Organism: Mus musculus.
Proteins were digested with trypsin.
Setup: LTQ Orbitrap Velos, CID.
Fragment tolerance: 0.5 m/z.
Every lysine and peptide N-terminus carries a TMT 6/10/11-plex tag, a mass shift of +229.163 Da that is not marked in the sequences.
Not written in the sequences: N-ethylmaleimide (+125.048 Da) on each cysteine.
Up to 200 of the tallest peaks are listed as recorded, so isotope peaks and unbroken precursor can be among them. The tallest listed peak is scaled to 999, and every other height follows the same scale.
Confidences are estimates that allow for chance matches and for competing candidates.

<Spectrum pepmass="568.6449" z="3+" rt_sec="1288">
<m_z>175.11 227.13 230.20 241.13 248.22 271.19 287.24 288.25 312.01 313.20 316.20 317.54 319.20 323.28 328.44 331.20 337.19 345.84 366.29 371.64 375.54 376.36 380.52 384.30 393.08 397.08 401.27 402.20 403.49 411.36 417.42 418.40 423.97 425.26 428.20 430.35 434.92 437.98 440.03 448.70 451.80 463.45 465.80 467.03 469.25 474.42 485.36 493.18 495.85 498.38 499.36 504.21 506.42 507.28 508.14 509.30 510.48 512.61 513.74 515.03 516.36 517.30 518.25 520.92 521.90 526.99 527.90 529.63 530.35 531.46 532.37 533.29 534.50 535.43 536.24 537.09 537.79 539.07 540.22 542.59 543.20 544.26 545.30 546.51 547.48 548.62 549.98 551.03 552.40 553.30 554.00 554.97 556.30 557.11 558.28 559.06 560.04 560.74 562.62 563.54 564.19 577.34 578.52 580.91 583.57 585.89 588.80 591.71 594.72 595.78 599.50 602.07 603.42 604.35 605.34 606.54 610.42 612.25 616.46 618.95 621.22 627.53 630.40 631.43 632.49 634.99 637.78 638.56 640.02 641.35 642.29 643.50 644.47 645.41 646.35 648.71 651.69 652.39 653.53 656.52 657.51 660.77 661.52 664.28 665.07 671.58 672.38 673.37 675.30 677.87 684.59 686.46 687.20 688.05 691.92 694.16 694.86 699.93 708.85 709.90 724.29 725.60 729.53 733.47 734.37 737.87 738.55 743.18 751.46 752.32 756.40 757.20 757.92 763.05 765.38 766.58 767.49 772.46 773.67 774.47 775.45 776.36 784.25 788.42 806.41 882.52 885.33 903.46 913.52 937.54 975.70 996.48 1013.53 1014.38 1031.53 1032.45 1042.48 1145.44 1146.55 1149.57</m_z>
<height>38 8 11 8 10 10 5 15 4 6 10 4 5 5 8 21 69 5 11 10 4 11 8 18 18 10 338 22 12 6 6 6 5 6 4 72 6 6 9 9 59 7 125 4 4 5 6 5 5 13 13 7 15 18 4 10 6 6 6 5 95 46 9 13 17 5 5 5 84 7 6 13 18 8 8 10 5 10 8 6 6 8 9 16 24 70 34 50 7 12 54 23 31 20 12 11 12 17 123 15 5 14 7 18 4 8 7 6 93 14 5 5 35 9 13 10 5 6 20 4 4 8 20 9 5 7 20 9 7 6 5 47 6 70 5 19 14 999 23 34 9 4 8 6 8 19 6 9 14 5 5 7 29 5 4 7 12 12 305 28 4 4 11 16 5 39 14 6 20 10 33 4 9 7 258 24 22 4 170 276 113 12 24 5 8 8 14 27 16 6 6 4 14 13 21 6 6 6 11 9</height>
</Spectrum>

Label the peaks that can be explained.
175.11 y1
401.27 y3
516.36 y4
645.41 y5
774.47 y6
903.46 y7
1031.53 y8
637.78 y10(2+)
331.20 b1
430.35 b2
337.19 b4(2+)
465.80 b6(2+)
530.35 b7(2+)
652.39 b9(2+)
708.85 b10(2+)
765.38 b11(2+)
656.52 b4-NH3
643.50 b9-H2O(2+)
594.72 b8(2+) or y9(2+)
562.62 precursor-H2O(3+)
402.20 y3 isotope
646.35 y5 isotope
657.51 b4-NH3 isotope
775.45 y6 isotope
1032.45 y8 isotope

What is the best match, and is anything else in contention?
{"TVSRQEEEDLLR": "99%"}

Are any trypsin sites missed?
n = 1; after R4.

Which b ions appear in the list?
b1, b2, b4, b6, b7, b9, b10 and b11.

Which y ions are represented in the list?
y1, y3, y4, y5, y6, y7, y8 and y10.

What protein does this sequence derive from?
Inhibitor of nuclear factor kappa-B kinase-interacting protein (Ikbip, Q9DBZ1), residues 212 to 223.